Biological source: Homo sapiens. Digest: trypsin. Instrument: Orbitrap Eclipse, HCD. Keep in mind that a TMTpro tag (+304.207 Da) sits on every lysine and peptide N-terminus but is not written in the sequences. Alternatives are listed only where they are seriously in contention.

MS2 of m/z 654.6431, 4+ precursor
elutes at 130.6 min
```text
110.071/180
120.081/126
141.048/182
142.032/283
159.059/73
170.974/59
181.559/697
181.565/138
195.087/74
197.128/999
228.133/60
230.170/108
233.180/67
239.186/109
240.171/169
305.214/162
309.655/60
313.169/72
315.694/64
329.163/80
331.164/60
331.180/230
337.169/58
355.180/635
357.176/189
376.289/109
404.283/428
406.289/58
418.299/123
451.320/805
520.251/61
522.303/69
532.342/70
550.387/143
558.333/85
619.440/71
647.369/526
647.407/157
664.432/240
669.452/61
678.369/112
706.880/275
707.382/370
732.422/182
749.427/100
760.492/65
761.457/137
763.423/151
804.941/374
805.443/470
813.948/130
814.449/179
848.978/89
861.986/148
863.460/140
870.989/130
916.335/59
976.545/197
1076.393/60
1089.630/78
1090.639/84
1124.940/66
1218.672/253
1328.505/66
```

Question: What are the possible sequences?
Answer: IAQDMLLEHGITLVINVK 0.99

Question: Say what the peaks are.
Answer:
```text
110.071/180 [immonium H]
120.081/126 [unassigned]
141.048/182 [unassigned]
142.032/283 [unassigned]
159.059/73 [unassigned]
170.974/59 [unassigned]
181.559/697 [unassigned]
181.565/138 [unassigned]
195.087/74 [unassigned]
197.128/999 [unassigned]
228.133/60 [unassigned]
230.170/108 [unassigned]
233.180/67 [unassigned]
239.186/109 [unassigned]
240.171/169 [unassigned]
305.214/162 [intact tag]
309.655/60 [unassigned]
313.169/72 [unassigned]
315.694/64 [unassigned]
329.163/80 [unassigned]
331.164/60 [unassigned]
331.180/230 [unassigned]
337.169/58 [unassigned]
355.180/635 [unassigned]
357.176/189 [unassigned]
376.289/109 [unassigned]
404.283/428 [unassigned]
406.289/58 [unassigned]
418.299/123 [b1]
451.320/805 [y1]
520.251/61 [unassigned]
522.303/69 [unassigned]
532.342/70 [unassigned]
550.387/143 [y2]
558.333/85 [unassigned]
619.440/71 [unassigned]
647.369/526 [unassigned]
647.407/157 [y3-NH3]
664.432/240 [y3]
669.452/61 [unassigned]
678.369/112 [b9++]
706.880/275 [b10++]
707.382/370 [b10++ isotope]
732.422/182 [b4]
749.427/100 [unassigned]
760.492/65 [y4-NH3]
761.457/137 [unassigned]
763.423/151 [b11++]
804.941/374 [b12-H2O++]
805.443/470 [b12-H2O++ isotope]
813.948/130 [b12++]
814.449/179 [b12++ isotope]
848.978/89 [unassigned]
861.986/148 [unassigned]
863.460/140 [b5]
870.989/130 [unassigned]
916.335/59 [unassigned]
976.545/197 [b6]
1076.393/60 [unassigned]
1089.630/78 [b7]
1090.639/84 [b7 isotope]
1124.940/66 [unassigned]
1218.672/253 [b8]
1328.505/66 [unassigned]
```

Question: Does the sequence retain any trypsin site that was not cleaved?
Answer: The peptide contains none.

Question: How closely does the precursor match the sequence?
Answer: Compared with the calculated m/z (654.6417), the error amounts to +2.1 ppm.

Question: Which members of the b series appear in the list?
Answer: b1, b4, b5, b6, b7, b8, b9, b10, b11 and b12.

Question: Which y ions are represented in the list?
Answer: y1, y2 and y3.